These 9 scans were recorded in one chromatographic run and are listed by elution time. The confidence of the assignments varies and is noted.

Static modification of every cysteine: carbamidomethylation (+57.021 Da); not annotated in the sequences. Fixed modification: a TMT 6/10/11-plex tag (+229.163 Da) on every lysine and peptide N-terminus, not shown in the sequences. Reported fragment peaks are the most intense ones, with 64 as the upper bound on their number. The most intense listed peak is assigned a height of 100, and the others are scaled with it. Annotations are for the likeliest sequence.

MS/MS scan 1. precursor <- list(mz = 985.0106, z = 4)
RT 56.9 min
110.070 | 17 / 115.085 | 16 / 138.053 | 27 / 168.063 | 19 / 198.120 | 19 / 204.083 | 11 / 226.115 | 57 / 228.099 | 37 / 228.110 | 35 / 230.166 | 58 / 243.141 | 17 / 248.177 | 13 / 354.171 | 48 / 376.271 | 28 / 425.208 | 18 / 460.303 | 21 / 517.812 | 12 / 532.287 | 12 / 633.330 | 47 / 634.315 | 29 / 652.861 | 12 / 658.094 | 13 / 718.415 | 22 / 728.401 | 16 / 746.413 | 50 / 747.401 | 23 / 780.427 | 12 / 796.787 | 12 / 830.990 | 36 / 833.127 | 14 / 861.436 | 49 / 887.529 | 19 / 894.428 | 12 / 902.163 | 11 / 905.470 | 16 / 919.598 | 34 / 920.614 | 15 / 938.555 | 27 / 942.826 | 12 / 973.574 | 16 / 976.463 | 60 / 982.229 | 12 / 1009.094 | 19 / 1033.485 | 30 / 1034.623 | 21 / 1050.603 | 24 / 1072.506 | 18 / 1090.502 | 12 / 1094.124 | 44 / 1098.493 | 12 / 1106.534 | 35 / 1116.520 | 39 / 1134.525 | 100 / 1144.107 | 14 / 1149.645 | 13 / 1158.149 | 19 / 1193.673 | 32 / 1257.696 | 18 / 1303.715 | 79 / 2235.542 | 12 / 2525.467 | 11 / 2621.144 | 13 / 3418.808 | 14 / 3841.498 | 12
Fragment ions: 230.166 is tag ion, 354.171 is int PQQ, 376.271 is y1, 425.208 is int PQQA, 460.303 is y3++, 517.812 is y4++, 532.287 is b3, 633.330 is b4, 718.415 is a5, 728.401 is b5-H2O, 746.413 is b5, 830.990 is y8++, 861.436 is b6, 887.529 is y9++, 919.598 is y3, 973.574 is y11++, 976.463 is b7, 1009.094 is y12++, 1033.485 is b8, 1034.623 is y4, 1106.534 is a9, 1116.520 is b9-H2O, 1134.525 is b9, 1149.645 is y5, 1303.715 is y7
Possible identities: {"NTSTIN(+0.98)N(+0.98)GTPQQAQSM(+15.99)AATIKPGDDWKK": 0.95}
Modifications: deamidation on N6, deamidation on N7 and oxidation on M16
Calculated monoisotopic mass: 3936.0710 Da
Source protein: Probable ATP-dependent RNA helicase DDX6 (Ddx6, P54823)
Position in protein: 47-74

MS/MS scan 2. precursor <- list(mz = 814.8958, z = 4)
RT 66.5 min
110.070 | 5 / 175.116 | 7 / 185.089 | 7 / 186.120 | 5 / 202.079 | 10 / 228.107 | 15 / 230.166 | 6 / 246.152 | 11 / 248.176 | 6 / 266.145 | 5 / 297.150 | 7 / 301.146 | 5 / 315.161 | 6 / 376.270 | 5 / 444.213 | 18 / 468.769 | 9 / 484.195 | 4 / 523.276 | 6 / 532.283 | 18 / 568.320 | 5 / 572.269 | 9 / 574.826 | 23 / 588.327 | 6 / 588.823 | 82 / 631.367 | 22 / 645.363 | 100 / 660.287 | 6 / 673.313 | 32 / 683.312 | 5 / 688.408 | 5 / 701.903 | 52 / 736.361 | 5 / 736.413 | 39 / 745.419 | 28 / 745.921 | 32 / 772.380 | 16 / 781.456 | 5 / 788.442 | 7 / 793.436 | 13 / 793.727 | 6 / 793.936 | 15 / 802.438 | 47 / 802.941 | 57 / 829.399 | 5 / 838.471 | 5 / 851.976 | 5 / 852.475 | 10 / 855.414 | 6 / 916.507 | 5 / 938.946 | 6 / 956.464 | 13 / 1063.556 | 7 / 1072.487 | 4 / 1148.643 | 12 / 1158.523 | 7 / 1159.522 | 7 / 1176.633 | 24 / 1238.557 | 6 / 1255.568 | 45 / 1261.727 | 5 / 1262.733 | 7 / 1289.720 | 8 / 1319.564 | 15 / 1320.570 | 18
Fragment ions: 175.116 is y1, 202.079 is int SN, 230.166 is tag ion, 246.152 is y2, 297.150 is int LSN-H2O, 301.146 is int SNV, 315.161 is int LSN, 523.276 is b7-H2O++, 532.283 is b7++, 588.823 is b8++, 645.363 is b9++, 701.903 is b10++, 736.413 is b11-H2O++, 745.419 is b11++, 745.921 is b11++ M+1, 793.436 is b12-H2O++, 793.936 is b12-H2O++ M+1, 802.438 is b12++, 802.941 is b12++ M+1, 851.976 is b13++, 852.475 is b13++ M+1, 1063.556 is b7, 1148.643 is a8, 1176.633 is b8, 1261.727 is a9, 1262.733 is a9 M+1, 1289.720 is b9
Possible identities: {"YRIEQGSLILSNVQ(+0.98)PTDTM(+15.99)VTQCEAR picked at isotope +1": 0.30, "YRIEQGSLILSNVQ(+0.98)PTDTM(+15.99)VTQ(+0.98)CEAR": 0.20, "YRIEQGSLILSN(+0.98)VQPTDTM(+15.99)VTQ(+0.98)CEAR": 0.15, "YRIEQGSLILSNVQPTDTM(+15.99)VTQ(+0.98)CEAR picked at isotope +1": 0.15}

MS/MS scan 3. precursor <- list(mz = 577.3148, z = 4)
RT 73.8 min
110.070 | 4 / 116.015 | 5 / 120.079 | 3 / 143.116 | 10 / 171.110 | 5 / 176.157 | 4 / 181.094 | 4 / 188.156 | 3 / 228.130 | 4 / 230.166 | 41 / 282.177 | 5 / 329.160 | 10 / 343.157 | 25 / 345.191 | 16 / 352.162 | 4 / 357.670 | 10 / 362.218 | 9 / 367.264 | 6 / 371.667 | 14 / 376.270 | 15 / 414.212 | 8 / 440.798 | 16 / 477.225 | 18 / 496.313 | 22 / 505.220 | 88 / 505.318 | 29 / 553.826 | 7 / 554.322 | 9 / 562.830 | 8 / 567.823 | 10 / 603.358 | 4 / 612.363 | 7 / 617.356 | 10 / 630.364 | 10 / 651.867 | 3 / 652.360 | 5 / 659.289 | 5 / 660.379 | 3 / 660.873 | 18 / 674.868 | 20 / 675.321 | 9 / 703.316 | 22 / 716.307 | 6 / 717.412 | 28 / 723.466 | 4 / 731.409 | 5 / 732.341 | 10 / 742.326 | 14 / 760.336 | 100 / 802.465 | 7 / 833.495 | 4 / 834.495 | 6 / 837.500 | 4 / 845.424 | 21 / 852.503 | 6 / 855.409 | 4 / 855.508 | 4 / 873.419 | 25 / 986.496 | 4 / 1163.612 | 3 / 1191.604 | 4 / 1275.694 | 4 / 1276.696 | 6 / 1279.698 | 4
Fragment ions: 120.079 is Imm-F, 143.116 is int GI-CO, 171.110 is int GI, 230.166 is tag ion, 345.191 is b1, 367.264 is y2++, 376.270 is y1, 440.798 is y3++, 477.225 is a2, 496.313 is y4-H2O++, 505.220 is b2, 505.318 is y4++, 553.826 is y5-H2O++, 554.322 is y5-NH3++, 562.830 is y5++, 603.358 is y6-H2O++, 612.363 is y6++, 651.867 is y7-H2O++, 652.360 is y7-NH3++, 660.873 is y7++, 675.321 is a4, 703.316 is b4, 717.412 is y8++, 732.341 is a5, 742.326 is b5-H2O, 760.336 is b5, 802.465 is y10++, 845.424 is a6, 855.409 is b6-H2O, 873.419 is b6, 986.496 is b7
Possible identities: {"DCPTGILN(-17.03)VDEFKK": 0.75}

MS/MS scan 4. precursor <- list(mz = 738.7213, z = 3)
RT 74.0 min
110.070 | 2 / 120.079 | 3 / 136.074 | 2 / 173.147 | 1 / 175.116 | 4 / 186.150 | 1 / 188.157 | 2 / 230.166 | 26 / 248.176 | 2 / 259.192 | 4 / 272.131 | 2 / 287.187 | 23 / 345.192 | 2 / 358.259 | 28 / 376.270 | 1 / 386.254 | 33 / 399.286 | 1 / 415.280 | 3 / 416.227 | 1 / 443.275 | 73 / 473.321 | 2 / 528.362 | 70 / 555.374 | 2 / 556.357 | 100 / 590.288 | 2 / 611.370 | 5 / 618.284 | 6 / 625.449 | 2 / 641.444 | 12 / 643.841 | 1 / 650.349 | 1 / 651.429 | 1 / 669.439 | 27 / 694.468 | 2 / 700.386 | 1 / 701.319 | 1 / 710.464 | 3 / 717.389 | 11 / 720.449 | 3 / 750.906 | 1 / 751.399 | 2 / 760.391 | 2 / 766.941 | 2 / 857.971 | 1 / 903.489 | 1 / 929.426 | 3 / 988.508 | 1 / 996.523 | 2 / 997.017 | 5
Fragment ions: 120.079 is Imm-F, 175.116 is y1, 230.166 is tag ion, 272.131 is y2-NH3, 345.192 is b1, 416.227 is b2, 590.288 is a4, 611.370 is y8++, 618.284 is b4, 650.349 is y5, 701.319 is b5-CH4SO, 717.389 is p-CH4SO+++, 751.399 is y6, 929.426 is b7-CH4SO
Possible identities: {"N(+0.98)ASDM(+15.99)IDKLTLTFNR": 0.85}
Modifications: deamidation on N1 and oxidation on M5
Calculated monoisotopic mass: 2213.1768 Da
Source protein: ATP synthase F(1) complex subunit gamma, mitochondrial (Atp5f1c, Q91VR2)
Position in protein: 263-277

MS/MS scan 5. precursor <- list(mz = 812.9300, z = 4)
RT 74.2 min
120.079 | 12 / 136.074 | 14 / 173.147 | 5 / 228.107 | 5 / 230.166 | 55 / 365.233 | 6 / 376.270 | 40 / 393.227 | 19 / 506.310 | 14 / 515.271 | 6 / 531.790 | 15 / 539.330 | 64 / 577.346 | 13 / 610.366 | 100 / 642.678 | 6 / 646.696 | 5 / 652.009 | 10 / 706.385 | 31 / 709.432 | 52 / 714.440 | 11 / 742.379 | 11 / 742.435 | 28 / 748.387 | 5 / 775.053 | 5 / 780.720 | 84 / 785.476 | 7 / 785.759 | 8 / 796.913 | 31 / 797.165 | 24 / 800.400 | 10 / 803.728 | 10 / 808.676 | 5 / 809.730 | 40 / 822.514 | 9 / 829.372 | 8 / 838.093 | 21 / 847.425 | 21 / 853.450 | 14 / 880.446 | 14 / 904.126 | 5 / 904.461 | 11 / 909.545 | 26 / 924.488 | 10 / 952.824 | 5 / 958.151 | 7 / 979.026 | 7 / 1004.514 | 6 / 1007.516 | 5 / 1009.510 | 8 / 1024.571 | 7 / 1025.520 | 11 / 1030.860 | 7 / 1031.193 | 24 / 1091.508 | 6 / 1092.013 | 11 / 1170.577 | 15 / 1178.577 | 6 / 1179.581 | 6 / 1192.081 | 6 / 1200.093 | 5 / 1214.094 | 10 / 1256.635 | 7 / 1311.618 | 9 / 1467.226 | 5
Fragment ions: 120.079 is Imm-F, 136.074 is Imm-Y, 230.166 is tag ion, 365.233 is a1, 376.270 is y1, 393.227 is b1, 506.310 is b2, 539.330 is y2, 577.346 is b3, 610.366 is y3, 646.696 is y13+++, 652.009 is b13+++, 706.385 is b4, 709.432 is y4, 742.379 is b16+++, 780.720 is b17+++, 808.676 is p-NH3++++, 809.730 is b18+++, 822.514 is y5, 847.425 is b19+++, 853.450 is b5, 880.446 is b20+++, 904.126 is b21+++, 904.461 is b21+++ M+1, 909.545 is y6, 924.488 is b6, 952.824 is y22+++, 1004.514 is b14-NH3++, 1007.516 is b7-H2O, 1024.571 is y7, 1170.577 is b17++, 1178.577 is b9-H2O, 1179.581 is b9-H2O M+1, 1214.094 is b18++, 1311.618 is b10
Possible identities: {"YLAEFATGNDRKEAAEN(+0.98)SLVAYK": 0.90}
Modifications: deamidation on N17
Calculated monoisotopic mass: 3247.7333 Da
Source protein: 14-3-3 protein epsilon (Ywhae, P62259)
Position in protein: 131-153

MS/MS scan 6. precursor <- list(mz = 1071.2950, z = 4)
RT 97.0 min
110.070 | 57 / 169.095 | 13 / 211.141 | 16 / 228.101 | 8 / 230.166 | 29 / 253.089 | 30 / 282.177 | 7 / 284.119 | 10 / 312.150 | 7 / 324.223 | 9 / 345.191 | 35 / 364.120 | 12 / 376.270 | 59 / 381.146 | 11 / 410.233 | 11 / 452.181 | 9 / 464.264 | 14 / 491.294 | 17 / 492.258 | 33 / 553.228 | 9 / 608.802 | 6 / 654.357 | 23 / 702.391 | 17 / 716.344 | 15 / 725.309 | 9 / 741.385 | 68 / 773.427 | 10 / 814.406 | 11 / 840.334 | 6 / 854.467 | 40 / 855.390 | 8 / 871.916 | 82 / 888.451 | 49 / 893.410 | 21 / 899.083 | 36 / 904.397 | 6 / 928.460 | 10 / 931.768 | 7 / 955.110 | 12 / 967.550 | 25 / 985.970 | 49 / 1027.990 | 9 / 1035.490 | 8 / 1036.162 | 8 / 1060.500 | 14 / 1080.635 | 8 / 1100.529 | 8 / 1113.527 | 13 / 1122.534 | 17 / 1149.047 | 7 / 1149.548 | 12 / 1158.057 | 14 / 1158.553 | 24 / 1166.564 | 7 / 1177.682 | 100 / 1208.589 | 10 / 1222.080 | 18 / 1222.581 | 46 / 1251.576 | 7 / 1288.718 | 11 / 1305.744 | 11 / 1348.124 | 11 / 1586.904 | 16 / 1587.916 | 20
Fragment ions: 110.070 is Imm-H, 169.095 is int PA, 211.141 is int PI, 230.166 is tag ion, 253.089 is int HD, 282.177 is int PIA, 284.119 is int DPA, 312.150 is int PVD, 324.223 is int PLL, 345.191 is b1, 376.270 is y1, 381.146 is int QHD, 410.233 is int PALQ, 452.181 is int AQHD, 464.264 is a2, 491.294 is y2, 492.258 is b2, 608.802 is b9++, 654.357 is y3, 702.391 is b4, 716.344 is b11++, 741.385 is y4, 773.427 is b5, 814.406 is b13++, 854.467 is y5, 871.916 is b14++, 888.451 is b6, 899.083 is b23+++, 928.460 is b15++, 955.110 is b25+++, 967.550 is y6, 985.970 is b16++, 1035.490 is b27+++, 1060.500 is b8, 1080.635 is y7, 1113.527 is b19-H2O++, 1122.534 is b19++, 1149.047 is b20-H2O++, 1149.548 is b20-NH3++, 1158.057 is b20++, 1158.553 is b20++ M+1, 1177.682 is y8, 1222.080 is b21++, 1222.581 is b21++ M+1, 1288.718 is y9-NH3, 1305.744 is y9, 1348.124 is b23++, 1586.904 is y12, 1587.916 is y12 M+1
Possible identities: {"DFPIAN(+0.98)GDRQSPVDIDTATAQHDPALQPLLISYDK picked at isotope +1": 0.90}
Modifications: deamidation on N6
Calculated monoisotopic mass: 4280.2007 Da

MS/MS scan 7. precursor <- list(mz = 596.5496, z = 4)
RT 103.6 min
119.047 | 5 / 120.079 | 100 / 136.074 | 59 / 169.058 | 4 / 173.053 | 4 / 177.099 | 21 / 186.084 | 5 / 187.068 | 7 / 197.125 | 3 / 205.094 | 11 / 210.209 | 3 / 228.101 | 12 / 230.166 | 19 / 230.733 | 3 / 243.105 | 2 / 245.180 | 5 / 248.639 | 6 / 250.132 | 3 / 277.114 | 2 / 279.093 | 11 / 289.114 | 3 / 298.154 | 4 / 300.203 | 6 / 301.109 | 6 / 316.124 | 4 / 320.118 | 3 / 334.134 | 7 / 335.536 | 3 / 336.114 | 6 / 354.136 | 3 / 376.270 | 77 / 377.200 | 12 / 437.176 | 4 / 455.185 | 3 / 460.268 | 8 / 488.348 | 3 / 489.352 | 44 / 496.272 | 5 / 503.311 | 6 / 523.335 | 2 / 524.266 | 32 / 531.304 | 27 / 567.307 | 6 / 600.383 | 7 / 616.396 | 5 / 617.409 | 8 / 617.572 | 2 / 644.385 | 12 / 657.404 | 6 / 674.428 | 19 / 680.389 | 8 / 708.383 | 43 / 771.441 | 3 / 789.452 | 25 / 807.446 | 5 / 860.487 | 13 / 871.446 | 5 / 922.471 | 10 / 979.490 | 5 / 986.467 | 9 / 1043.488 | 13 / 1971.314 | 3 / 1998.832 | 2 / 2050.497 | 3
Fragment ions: 120.079 is Imm-F, 136.074 is Imm-Y, 169.058 is int EG-H2O, 173.053 is int DG, 177.099 is int GF-CO, 186.084 is int GQ, 187.068 is int EG, 205.094 is int GF, 230.166 is tag ion, 245.180 is y2++, 277.114 is int FE, 279.093 is int YD, 301.109 is int N(+0.98)GQ, 316.124 is int GFE-H2O, 320.118 is int DGF, 334.134 is int GFE, 336.114 is int YDG, 376.270 is y1, 377.200 is b1, 460.268 is b2-CH4SO, 489.352 is y2, 496.272 is a2, 524.266 is b2, 531.304 is b3-CH4SO, 567.307 is a3, 600.383 is y3-NH3, 617.409 is y3, 644.385 is b4-CH4SO, 657.404 is y4-NH3, 674.428 is y4, 680.389 is a4, 708.383 is b4, 789.452 is y5, 807.446 is b5-CH4SO, 860.487 is y6, 871.446 is b5, 922.471 is b6-CH4SO, 979.490 is b7-CH4SO, 986.467 is b6, 1043.488 is b7
Possible identities: {"M(+15.99)FAIYDGFEGFAN(+0.98)GQIK": 0.90}
Modifications: oxidation on M1 and deamidation on N13
Calculated monoisotopic mass: 2382.1972 Da
Source protein: ATP-dependent 6-phosphofructokinase, platelet type (Pfkp, Q9WUA3)
Position in protein: 442-458

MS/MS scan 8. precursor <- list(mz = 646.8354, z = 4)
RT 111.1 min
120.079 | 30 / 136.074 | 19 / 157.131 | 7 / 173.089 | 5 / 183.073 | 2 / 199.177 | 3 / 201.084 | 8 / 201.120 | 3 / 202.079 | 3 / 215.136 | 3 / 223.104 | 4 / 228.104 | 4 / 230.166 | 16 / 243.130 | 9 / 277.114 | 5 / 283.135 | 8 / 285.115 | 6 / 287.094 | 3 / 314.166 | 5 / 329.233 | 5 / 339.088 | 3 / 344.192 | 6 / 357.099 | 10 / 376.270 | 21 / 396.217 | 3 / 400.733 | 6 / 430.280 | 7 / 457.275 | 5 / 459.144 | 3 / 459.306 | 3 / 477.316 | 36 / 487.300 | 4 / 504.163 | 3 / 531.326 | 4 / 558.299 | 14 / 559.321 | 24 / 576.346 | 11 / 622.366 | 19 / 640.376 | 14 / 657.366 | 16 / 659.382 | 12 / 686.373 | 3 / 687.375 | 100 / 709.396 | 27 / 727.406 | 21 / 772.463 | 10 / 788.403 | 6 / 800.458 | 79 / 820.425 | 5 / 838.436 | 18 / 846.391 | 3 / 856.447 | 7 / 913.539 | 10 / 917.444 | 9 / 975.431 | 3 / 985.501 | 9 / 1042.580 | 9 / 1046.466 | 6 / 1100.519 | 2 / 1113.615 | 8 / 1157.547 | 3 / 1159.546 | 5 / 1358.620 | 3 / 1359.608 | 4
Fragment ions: nothing assigned
Possible identities: none found

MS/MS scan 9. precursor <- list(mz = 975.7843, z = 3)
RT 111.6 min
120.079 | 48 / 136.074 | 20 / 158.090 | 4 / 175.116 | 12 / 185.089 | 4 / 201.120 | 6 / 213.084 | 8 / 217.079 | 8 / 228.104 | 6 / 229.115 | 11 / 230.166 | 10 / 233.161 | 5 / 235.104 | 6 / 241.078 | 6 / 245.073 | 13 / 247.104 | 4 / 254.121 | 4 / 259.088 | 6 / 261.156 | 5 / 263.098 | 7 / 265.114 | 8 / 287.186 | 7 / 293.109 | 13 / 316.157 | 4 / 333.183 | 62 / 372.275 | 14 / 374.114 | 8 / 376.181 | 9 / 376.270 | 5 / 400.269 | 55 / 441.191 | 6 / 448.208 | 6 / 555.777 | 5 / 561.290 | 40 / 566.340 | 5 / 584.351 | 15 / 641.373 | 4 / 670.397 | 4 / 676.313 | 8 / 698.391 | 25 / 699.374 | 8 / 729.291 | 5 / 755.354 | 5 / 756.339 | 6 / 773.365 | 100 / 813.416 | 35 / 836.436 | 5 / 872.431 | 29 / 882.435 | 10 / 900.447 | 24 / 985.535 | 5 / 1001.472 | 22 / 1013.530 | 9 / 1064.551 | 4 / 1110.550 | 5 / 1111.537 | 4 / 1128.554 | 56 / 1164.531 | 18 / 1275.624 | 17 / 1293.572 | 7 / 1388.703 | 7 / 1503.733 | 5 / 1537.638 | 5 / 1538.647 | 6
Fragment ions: 120.079 is Imm-F, 136.074 is Imm-Y, 158.090 is y1-NH3, 175.116 is y1, 185.089 is int PS, 201.120 is int SL, 213.084 is int PD, 217.079 is int DE-CO, 229.115 is int LD, 230.166 is tag ion, 233.161 is int FL-CO, 235.104 is int DF-CO, 241.078 is int EE-H2O, 245.073 is int DE, 259.088 is int EE, 261.156 is int FL, 263.098 is int DF, 265.114 is int EY-CO, 287.186 is b1, 293.109 is int EY, 316.157 is y3-NH3, 333.183 is y3, 372.275 is a2, 374.114 is int DEE, 376.181 is int LDF, 400.269 is b2, 441.191 is int EVPD, 448.208 is y4, 561.290 is y5, 566.340 is b4-H2O, 584.351 is b4, 670.397 is a5, 676.313 is y6, 698.391 is b5, 755.354 is y7-H2O, 756.339 is y7-NH3, 773.365 is y7, 813.416 is b6, 872.431 is y8, 882.435 is b7-H2O, 900.447 is b7, 985.535 is a8, 1001.472 is y9, 1013.530 is b8, 1110.550 is b9-H2O, 1111.537 is b9-NH3, 1128.554 is b9, 1164.531 is y10, 1275.624 is b10, 1293.572 is y11, 1388.703 is b11, 1503.733 is b12, 1537.638 is y13, 1538.647 is y13 M+1
Possible identities: {"GLPSNN(+0.98)SLDFLDEEYEVPDLDGTR": 0.85, "GLPSN(+0.98)NSLDFLDEEYEVPDLDGTR": 0.15}
The site of the modification is ambiguous.
Modifications: deamidation on N6
Calculated monoisotopic mass: 2924.3766 Da

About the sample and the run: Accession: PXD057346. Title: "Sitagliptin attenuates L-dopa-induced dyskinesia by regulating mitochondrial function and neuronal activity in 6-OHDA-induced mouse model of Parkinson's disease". The sample was taken from Mus musculus. Striatal proteins digested on S-Trap with trypsin/LysC, TMT 11-plex labelled, pooled, high-pH reversed-phase fractionated into 24 fractions; nanoLC on C18 with Orbitrap Exploris 240 plus FAIMS Pro (CV -45/-60), HCD MS/MS. Sample details: run type: fraction series; material: striatum; mixed conditions: vehicle + L-dopa and sitagliptin + L-dopa; fraction: fraction 03. Peptides were produced with trypsin as the protease. The instrument was Orbitrap Exploris 240, and the fragmentation method was HCD.